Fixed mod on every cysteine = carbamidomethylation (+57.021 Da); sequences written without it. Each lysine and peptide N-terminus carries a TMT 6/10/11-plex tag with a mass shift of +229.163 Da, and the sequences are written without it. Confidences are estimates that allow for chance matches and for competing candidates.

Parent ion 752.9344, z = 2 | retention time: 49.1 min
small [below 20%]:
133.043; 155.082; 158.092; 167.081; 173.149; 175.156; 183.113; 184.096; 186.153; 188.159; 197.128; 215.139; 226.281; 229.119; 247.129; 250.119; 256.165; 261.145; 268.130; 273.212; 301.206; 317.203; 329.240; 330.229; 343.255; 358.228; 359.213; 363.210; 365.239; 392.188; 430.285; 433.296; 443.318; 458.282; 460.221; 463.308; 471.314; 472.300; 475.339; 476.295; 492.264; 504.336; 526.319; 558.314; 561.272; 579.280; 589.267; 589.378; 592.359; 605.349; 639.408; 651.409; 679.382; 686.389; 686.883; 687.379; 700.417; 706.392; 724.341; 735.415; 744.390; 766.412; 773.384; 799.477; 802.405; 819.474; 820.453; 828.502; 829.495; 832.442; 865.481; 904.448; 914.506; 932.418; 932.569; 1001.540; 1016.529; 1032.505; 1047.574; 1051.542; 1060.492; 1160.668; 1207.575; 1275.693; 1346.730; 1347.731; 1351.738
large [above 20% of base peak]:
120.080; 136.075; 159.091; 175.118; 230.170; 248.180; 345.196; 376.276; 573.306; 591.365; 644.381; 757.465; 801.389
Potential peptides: {"DIDILN[Deamidated]SAGK": "99%"}
Mods: deamidation on N6
Formula: C60[13C]8H115N13[15N]2O22
Precursor mass error: -0.5 ppm
Matched intensity: 36%
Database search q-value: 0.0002
Protein: SWI/SNF-related matrix-associated actin-dependent regulator of chromatin subfamily A member 5 (SMARCA5, O60264)
Protein positions: 431-440
Taxon: Homo sapiens
Order taken from the database: none
Assignments:
230.170 → tag ion
573.306 → b3
376.276 → y1
591.365 → y4
345.196 → b1
914.506 → b6
433.296 → y2
686.389 → b4
706.392 → y5
819.474 → y6
799.477 → b5
1001.540 → b7
932.569 → y7
458.282 → b2
504.336 → y3
430.285 → a2
1047.574 → y8
1160.668 → y9
317.203 → a1

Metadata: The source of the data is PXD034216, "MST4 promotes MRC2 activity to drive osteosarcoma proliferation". Source species: Homo sapiens. Recorded for this sample: strain: SaOS-2; material: osteosarcoma cells; tmt mix: MST4 overexpression and empty vector control, three replicates each. Protease for the digest: trypsin. Spectra were recorded on Orbitrap Fusion using HCD fragmentation.